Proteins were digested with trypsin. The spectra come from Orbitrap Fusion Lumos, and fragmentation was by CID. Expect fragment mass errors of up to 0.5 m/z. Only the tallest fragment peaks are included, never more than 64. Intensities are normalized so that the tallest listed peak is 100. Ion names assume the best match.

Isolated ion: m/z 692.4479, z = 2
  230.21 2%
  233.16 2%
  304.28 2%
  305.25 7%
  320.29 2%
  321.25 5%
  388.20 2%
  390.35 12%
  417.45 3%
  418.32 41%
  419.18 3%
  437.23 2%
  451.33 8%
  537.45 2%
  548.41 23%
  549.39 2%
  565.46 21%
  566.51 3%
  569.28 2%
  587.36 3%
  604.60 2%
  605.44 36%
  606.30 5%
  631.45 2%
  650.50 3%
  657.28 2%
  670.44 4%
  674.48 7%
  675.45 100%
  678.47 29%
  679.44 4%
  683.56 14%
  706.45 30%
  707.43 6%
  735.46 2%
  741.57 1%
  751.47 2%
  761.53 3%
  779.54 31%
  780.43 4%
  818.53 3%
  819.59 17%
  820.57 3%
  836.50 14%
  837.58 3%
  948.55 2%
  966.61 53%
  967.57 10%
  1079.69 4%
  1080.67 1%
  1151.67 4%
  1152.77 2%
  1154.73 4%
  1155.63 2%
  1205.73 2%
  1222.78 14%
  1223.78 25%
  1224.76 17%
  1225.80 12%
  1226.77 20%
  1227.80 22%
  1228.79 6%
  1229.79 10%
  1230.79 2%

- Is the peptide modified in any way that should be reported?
  Yes, it bears a TMTpro tag on the N-terminus and a TMTpro tag on K7.

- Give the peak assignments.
  y1 451.33
y2 548.41
y3 605.44
y4 706.45
y5 819.59
y6 966.61
b1 418.32
b2 565.46
b3 678.47
b4 779.54
b5 836.50
y3-H2O 587.36
y6-H2O 948.55
b4-H2O 761.53
b5-H2O 818.53
a1 390.35
a3 650.50
p-H2O^2 683.56
b1+i 419.18
y2+i 549.39
b2+i 566.51
y3+i 606.30
b3+i 679.44
y4+i 707.43
b4+i 780.43
y5+i 820.57
b5+i 837.58
y6+i 967.57

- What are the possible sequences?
  (tmtpro)-IFLTGPK(tmtpro) (firm)

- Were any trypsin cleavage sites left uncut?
  None present.